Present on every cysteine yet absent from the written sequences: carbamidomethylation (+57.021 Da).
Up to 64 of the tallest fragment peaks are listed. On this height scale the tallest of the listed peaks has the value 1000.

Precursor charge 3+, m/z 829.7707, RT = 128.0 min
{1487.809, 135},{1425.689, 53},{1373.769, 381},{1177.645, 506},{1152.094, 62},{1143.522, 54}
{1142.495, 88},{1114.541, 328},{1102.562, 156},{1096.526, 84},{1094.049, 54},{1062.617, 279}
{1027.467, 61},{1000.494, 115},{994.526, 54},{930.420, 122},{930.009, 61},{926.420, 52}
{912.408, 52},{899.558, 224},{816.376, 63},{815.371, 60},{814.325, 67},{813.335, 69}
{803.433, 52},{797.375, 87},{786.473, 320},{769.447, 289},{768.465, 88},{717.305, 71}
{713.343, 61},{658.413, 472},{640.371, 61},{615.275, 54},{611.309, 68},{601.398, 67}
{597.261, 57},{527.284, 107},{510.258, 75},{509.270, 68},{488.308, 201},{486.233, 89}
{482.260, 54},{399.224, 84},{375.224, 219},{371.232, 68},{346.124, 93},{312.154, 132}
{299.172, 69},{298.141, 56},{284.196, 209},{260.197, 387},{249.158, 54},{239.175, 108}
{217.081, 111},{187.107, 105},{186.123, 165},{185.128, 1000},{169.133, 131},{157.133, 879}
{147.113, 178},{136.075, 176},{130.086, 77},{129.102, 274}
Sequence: ALVSEEGEGKNPVDYIQGLLDLK (99%)
Theoretical neutral mass: 2486.2904 Da | Precursor mass error: -0.1 ppm | Explained intensity: 84% | Observed mass: 2486.290 Da
Annotated peaks:
{1487.809, 135} y13,{1425.689, 53} b14,{1373.769, 381} y12,{1177.645, 506} y10,{1152.094, 62} y21^2,{1143.522, 54} n/a
{1142.495, 88} n/a,{1114.541, 328} b11,{1102.562, 156} y20^2,{1096.526, 84} b11-H2O,{1094.049, 54} y20-NH3^2,{1062.617, 279} y9
{1027.467, 61} n/a,{1000.494, 115} b10,{994.526, 54} y18^2,{930.420, 122} n/a,{930.009, 61} y17^2,{926.420, 52} n/a
{912.408, 52} n/a,{899.558, 224} y8,{816.376, 63} n/a,{815.371, 60} b8,{814.325, 67} n/a,{813.335, 69} n/a
{803.433, 52} n/a,{797.375, 87} b8-H2O,{786.473, 320} y7,{769.447, 289} y7-NH3,{768.465, 88} y7-H2O,{717.305, 71} n/a
{713.343, 61} b14^2,{658.413, 472} y6,{640.371, 61} n/a,{615.275, 54} n/a,{611.309, 68} b6-H2O,{601.398, 67} y5
{597.261, 57} n/a,{527.284, 107} n/a,{510.258, 75} n/a,{509.270, 68} n/a,{488.308, 201} y4,{486.233, 89} n/a
{482.260, 54} b5-H2O,{399.224, 84} internal GLLD,{375.224, 219} y3,{371.232, 68} b4,{346.124, 93} internal SEE,{312.154, 132} internal PVD
{299.172, 69} internal IQG,{298.141, 56} n/a,{284.196, 209} b3,{260.197, 387} y2,{249.158, 54} n/a,{239.175, 108} n/a
{217.081, 111} internal SE,{187.107, 105} internal VS,{186.123, 165} internal GK,{185.128, 1000} b2,{169.133, 131} n/a,{157.133, 879} a2
{147.113, 178} y1,{136.075, 176} immonium Y,{130.086, 77} y1-NH3,{129.102, 274} y1-H2O

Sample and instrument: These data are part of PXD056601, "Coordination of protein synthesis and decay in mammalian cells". Biological source: Mus musculus. Protease: trypsin. Instrument: Orbitrap Exploris 480; fragmentation: HCD.